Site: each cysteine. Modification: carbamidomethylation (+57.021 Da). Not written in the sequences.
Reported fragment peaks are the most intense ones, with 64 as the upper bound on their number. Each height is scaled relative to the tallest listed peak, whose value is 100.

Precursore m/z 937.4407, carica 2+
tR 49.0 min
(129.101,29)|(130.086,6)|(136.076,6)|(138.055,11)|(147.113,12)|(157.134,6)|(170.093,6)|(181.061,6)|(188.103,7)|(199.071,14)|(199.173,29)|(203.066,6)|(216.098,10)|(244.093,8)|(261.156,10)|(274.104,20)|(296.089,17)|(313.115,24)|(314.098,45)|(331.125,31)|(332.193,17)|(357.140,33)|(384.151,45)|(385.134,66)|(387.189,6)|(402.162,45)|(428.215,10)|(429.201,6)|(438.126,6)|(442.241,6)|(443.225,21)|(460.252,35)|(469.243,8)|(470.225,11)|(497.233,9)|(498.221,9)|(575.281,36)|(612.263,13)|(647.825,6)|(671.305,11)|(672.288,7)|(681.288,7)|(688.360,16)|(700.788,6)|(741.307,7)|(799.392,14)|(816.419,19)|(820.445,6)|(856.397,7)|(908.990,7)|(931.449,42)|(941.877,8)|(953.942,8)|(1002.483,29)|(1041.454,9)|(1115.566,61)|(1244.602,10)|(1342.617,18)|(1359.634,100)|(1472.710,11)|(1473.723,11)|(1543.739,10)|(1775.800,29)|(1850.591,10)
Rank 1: QSDAIN(+0.98)ELADQLDQANK
Confidence in the match: 98%
Monoisotopic mass: 1872.8701 Da; Cleavages seen: 15 of 16; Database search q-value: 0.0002; Neutral mass: 1872.867 Da; Stretches of unproven order: Q1-S2
Peak identities: 129.101 [y1-H2O], 130.086 [y1-NH3], 147.113 [y1], 188.103 [a2], 199.071 [b2-NH3], 203.066 [internal SD], 216.098 [b2], 244.093 [internal DQ], 261.156 [y2], 274.104 [internal SDA], 313.115 [b3-H2O], 314.098 [b3-NH3], 331.125 [b3], 332.193 [y3], 384.151 [b4-H2O], 385.134 [b4-NH3], 387.189 [internal SDAI], 402.162 [b4], 428.215 [internal LADQ], 429.201 [internal AIN(+0.98)E], 442.241 [y4-H2O], 443.225 [y4-NH3], 460.252 [y4], 497.233 [b5-H2O], 498.221 [b5-NH3], 575.281 [y5], 612.263 [b6-H2O], 688.360 [y6], 741.307 [b7-H2O], 799.392 [y7-NH3], 816.419 [y7], 931.449 [y8], 1002.483 [y9], 1115.566 [y10], 1244.602 [y11], 1342.617 [y12-NH3], 1359.634 [y12], 1472.710 [y13], 1473.723 [y13 M+1]

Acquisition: The sample comes from Schistosoma mansoni. The sample: material: esophageal fragment; time: adult, 45 days after mouse infection. The proteins underwent trypsin digestion.